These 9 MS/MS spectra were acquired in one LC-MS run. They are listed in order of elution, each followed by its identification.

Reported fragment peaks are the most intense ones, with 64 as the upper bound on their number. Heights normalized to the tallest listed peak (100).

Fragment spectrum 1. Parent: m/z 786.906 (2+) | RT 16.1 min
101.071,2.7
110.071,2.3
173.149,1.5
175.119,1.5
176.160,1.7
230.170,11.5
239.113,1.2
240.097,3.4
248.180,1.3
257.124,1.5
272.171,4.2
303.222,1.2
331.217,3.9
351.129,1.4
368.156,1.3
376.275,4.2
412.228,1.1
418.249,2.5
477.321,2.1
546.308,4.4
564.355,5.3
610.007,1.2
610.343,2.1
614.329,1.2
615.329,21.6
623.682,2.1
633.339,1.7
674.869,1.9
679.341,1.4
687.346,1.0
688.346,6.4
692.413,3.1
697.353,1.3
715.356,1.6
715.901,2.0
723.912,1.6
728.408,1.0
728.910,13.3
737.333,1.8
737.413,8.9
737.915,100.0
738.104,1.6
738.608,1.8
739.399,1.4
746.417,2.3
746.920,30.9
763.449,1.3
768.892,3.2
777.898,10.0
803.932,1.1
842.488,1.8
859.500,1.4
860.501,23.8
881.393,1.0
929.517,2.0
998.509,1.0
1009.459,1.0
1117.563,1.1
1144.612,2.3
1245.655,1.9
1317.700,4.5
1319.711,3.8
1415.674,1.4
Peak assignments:
101.071: imm(Q)
230.170: cleaved tag
303.222: a1
331.217: b1
376.275: y1
418.249: b2
477.321: y2
546.308: b3
564.355: y3
615.329: b4-H3PO4
692.413: y4
737.915: precursor-H3PO4 2+
746.417: y5-NH3
763.449: y5
777.898: precursor-H2O 2+
842.488: y6-H2O
860.501: y6
881.393: b6
929.517: y7-H3PO4
998.509: b8-H3PO4
1009.459: b7
1144.612: y9-H3PO4
Call: [+229.1629]-TSQS[+79.9663]PAQSTK[+229.1629]
Certainty: 99%
Elemental formula: C57[13C]8H112N15[15N]2O25P | Bonds covered: 9 of 9

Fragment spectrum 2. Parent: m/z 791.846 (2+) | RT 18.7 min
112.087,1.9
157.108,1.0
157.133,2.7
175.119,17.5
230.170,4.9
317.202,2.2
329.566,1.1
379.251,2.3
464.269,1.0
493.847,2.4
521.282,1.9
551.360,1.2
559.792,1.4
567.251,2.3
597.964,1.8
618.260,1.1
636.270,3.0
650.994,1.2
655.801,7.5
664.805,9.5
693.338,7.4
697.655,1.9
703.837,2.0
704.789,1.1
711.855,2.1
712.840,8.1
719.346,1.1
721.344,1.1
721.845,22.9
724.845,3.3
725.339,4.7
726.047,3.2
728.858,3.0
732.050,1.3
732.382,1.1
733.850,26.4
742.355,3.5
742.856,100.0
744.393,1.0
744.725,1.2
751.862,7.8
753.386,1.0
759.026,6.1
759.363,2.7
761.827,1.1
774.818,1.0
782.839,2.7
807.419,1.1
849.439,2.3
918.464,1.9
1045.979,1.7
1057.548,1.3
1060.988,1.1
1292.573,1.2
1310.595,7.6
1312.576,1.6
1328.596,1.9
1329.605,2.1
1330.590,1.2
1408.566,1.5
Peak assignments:
112.087: imm(R-NH3)
157.108: y1-H2O
175.119: y1
230.170: cleaved tag
317.202: b1
464.269: b2
567.251: y5
636.270: y6-H3PO4
655.801: b11-H3PO4 2+
693.338: b5
704.789: b11 2+
742.856: precursor-H3PO4 2+
782.839: precursor-H2O 2+
849.439: b6
918.464: b7-H3PO4
1310.595: b11-H3PO4
1408.566: b11
Call: [+229.1629]-SFGGDRS[+79.9663]YGGDR
Certainty: 99%
Elemental formula: C60[13C]4H97N19[15N]O25P | Bonds covered: 6 of 11

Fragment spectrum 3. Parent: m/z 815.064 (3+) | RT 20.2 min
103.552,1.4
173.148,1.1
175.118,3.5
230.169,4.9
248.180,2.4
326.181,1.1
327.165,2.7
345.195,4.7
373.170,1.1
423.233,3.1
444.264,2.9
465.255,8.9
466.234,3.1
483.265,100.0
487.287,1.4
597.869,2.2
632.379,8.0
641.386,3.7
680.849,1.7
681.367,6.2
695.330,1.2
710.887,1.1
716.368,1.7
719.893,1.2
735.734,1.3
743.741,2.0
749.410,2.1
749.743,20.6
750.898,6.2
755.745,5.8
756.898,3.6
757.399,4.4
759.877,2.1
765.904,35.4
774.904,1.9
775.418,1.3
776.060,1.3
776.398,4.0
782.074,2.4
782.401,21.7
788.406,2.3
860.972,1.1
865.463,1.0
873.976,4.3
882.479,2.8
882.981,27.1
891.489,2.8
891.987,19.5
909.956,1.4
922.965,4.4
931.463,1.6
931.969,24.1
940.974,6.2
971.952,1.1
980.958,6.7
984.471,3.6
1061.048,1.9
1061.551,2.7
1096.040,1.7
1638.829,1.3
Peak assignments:
175.118: y1
230.169: cleaved tag
345.195: b1
444.264: b2
466.234: y5-NH3
483.265: y5
597.869: b7-H3PO4 2+
681.367: b8-H3PO4 2+
782.401: precursor-H3PO4 3+
931.969: b13-H3PO4 2+
971.952: b13-H2O 2+
980.958: b13 2+
984.471: y10
Call: [+229.1629]-DVPARS[+79.9663]K[+229.1629]S[+79.9663]PTSTDPPGGR
Certainty: 85%
Elemental formula: C91[13C]8H167N27[15N]2O38P2 | Bonds covered: 5 of 17

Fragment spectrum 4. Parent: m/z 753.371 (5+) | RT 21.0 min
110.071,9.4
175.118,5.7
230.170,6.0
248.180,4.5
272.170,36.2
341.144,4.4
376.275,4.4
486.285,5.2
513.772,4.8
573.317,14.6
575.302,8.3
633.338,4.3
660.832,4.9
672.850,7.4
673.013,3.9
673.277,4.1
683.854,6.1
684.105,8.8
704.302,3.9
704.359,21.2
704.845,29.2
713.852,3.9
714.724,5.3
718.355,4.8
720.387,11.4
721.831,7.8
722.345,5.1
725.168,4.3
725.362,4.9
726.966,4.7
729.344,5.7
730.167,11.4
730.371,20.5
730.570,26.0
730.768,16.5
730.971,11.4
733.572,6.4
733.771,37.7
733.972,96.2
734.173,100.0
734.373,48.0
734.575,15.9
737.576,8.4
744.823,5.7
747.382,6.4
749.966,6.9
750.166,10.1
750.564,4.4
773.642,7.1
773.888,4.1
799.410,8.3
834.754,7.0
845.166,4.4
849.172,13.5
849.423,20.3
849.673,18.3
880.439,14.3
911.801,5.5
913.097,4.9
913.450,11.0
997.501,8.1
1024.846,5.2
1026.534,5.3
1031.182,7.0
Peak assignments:
110.071: imm(H)
175.118: y1
230.170: cleaved tag
272.170: y2
486.285: b2
573.317: b3
575.302: y5-H3PO4
673.277: y5
733.771: precursor-H3PO4 5+
733.972: precursor-H3PO4 5+ isotope
734.173: precursor-H3PO4 5+ 2nd isotope
734.373: precursor-H3PO4 5+ 3rd isotope
749.966: precursor-NH3 5+
750.166: precursor-NH3 5+ isotope
799.410: b5
913.097: y21 3+
913.450: b6
1026.534: b7
Call: [+229.1629]-QQSPENLHTSRPQPDLK[+229.1629]DSDQETPHS[+79.9663]PR
Certainty: 90%
Elemental formula: C149[13C]8H251N46[15N]2O57P | Bonds covered: 8 of 27

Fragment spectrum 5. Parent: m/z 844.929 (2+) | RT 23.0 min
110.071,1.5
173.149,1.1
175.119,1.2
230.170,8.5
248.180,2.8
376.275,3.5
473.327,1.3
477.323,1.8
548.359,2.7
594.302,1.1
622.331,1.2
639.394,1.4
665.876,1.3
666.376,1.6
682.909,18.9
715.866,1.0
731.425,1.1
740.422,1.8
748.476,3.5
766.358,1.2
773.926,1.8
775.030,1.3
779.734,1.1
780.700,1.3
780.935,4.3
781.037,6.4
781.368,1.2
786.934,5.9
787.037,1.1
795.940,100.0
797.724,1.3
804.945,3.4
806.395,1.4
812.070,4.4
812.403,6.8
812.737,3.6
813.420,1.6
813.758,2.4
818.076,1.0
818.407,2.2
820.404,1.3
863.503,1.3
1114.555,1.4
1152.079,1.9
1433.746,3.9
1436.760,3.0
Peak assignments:
230.170: cleaved tag
376.275: y1
477.323: y2
548.359: y3
639.394: y8 2+
682.909: y9 2+
731.425: y10-H2O 2+
740.422: y10 2+
748.476: y5
795.940: precursor-H3PO4 2+
863.503: y6
1114.555: b9-H3PO4
Call: [+42.0106]-S[+79.9663]DSGK[+229.1629]DTVATK[+229.1629]
Certainty: 98%
Elemental formula: C62[13C]8H120N15[15N]2O28P | Bonds covered: 8 of 10

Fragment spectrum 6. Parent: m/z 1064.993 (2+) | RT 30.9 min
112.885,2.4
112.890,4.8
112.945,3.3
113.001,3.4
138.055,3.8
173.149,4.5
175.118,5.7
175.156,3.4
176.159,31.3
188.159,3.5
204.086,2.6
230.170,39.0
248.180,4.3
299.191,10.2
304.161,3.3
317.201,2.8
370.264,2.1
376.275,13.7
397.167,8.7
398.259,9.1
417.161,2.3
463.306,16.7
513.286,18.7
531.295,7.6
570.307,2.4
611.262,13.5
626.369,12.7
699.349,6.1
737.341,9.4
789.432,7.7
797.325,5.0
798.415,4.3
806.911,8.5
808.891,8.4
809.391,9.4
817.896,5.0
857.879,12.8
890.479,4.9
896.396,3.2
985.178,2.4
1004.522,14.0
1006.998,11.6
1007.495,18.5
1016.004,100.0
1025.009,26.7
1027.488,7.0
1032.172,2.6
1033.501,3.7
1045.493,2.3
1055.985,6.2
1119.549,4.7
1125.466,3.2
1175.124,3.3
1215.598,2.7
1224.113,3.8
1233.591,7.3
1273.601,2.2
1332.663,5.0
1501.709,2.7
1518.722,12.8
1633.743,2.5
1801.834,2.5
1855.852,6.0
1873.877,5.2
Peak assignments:
230.170: cleaved tag
376.275: y1
397.167: b1
398.259: b2-H3PO4
463.306: y2
513.286: b3-H3PO4
570.307: b4-H3PO4
611.262: b3
626.369: y3
699.349: b5-H3PO4
789.432: y4
797.325: b5
798.415: b6-H3PO4
890.479: y5
896.396: b6
1004.522: y6
1016.004: precursor-H3PO4 2+
1027.488: b8-H3PO4
1055.985: precursor-H2O 2+
1119.549: y7
1125.466: b8
1233.591: y8
1332.663: y9
1501.709: y11-NH3
1518.722: y11
1633.743: y12
Call: [+229.1629]-S[+79.9663]VDGEVNDNTYYSK[+229.1629]
Certainty: 99%
Elemental formula: C83[13C]8H140N19[15N]2O35P | Bonds covered: 12 of 13

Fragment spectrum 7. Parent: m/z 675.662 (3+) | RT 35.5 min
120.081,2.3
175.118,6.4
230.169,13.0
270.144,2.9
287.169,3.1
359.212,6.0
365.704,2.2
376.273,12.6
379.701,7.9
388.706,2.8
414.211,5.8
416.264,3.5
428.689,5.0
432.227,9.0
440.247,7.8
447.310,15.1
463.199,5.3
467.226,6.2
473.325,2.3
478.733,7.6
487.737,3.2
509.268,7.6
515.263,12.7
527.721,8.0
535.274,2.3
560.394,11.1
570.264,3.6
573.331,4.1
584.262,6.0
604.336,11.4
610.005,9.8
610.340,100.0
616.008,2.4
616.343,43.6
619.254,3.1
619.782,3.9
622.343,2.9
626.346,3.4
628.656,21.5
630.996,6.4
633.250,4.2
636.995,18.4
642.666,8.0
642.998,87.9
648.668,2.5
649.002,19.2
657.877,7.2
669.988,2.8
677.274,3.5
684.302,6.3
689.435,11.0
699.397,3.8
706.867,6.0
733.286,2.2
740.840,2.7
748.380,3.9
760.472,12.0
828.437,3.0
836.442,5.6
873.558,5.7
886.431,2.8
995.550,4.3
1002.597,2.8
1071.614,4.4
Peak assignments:
230.169: cleaved tag
376.273: y1
379.701: b5-H3PO4 2+
428.689: b5 2+
432.227: b2
447.310: y2
463.199: b6-H3PO4 2+
515.263: b3-H3PO4
527.721: b7-H3PO4 2+
560.394: y3
570.264: y12 3+
584.262: b8-H3PO4 2+
619.782: b9-H3PO4 2+
633.250: b8 2+
642.998: precursor-H3PO4 3+
657.877: y10-H3PO4 2+
669.988: precursor-NH3 3+
684.302: b10-H3PO4 2+
689.435: y4
706.867: y10 2+
733.286: b10 2+
740.840: b11-H3PO4 2+
748.380: y11-H3PO4 2+
760.472: y5
873.558: y6
1002.597: y7
1071.614: y8-H3PO4
Call: [+229.1629]-SDT[+79.9663]SRS[+79.9663]ELAELAK[+229.1629]
Certainty: 90%
Elemental formula: C73[13C]8H141N19[15N]2O34P2 | Bonds covered: 11 of 12

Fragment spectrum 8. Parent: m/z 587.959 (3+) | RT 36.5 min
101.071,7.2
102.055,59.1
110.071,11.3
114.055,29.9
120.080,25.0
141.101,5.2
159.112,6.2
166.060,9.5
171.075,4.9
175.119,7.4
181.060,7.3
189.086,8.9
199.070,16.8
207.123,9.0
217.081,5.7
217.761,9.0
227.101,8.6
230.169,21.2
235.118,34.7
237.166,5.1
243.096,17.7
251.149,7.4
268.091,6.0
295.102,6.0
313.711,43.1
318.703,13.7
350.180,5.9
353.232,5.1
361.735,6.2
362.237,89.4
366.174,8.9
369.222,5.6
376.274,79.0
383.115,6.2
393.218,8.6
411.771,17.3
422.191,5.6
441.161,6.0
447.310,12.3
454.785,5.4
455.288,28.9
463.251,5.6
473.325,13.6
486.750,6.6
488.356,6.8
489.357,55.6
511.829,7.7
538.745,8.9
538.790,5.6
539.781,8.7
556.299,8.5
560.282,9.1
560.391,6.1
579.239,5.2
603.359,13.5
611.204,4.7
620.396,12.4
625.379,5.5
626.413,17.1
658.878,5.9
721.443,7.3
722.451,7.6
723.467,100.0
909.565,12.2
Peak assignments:
102.055: imm(E)
110.071: imm(H)
114.055: b1
189.086: internal-ES-CO
199.070: internal-ES-H2O
207.123: internal-PH-CO
217.081: internal-ES
230.169: cleaved tag
235.118: internal-PH
243.096: b2
251.149: internal-HL
313.711: y3 2+
362.237: y4 2+
376.274: y1
411.771: y5 2+
441.161: b4-H2O
455.288: y6 2+
489.357: y2
511.829: y7 2+
603.359: y9-H3PO4 2+
626.413: y3
723.467: y4
909.565: y6
Call: [+42.0106]-AESES[+79.9663]NISVPHLK[+229.1629]
Certainty: 90%
Close rivals: [+42.0106]-AES[+79.9663]ESNISVPHLK[+229.1629] 5%
Elemental formula: C70[13C]4H122N18[15N]O28P | Bonds covered: 9 of 12

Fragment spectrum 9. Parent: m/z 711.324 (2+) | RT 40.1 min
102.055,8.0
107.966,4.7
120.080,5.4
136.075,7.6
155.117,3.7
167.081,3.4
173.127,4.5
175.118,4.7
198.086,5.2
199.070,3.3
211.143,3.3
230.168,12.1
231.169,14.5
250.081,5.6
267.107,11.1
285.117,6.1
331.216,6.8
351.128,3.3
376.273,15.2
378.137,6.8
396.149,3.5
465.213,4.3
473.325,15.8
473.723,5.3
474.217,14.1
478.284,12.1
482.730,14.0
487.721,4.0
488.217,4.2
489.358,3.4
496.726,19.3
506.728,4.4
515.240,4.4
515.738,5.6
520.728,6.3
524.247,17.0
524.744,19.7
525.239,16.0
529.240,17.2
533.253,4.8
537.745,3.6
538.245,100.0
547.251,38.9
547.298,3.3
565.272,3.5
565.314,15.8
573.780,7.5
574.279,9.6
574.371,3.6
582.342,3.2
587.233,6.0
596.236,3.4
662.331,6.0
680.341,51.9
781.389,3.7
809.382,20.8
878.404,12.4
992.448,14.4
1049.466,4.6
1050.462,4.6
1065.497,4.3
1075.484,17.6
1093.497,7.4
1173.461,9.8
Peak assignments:
102.055: imm(E)
120.080: imm(F)
230.168: cleaved tag
231.169: y2
331.216: b1
478.284: b2
565.314: b3
662.331: precursor-H3PO4 2+
680.341: b4
781.389: a5
809.382: b5
878.404: b6-H3PO4
992.448: b7-H3PO4
1093.497: b8-H3PO4
1173.461: b8-H2O
Call: [+229.1629]-TFSDES[+79.9663]NTVI
Certainty: 99%
Elemental formula: C55[13C]4H94N12[15N]O25P | Bonds covered: 6 of 9

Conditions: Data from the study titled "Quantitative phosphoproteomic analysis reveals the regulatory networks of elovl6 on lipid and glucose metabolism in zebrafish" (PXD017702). Organism: Danio rerio. Experimental condition: material: liver; extract: IMAC phosphopeptide enrichment; tmt mix: wild type and elovl6 knockout livers. Cleavage enzyme: trypsin. Spectra were recorded on Q Exactive Plus using HCD fragmentation.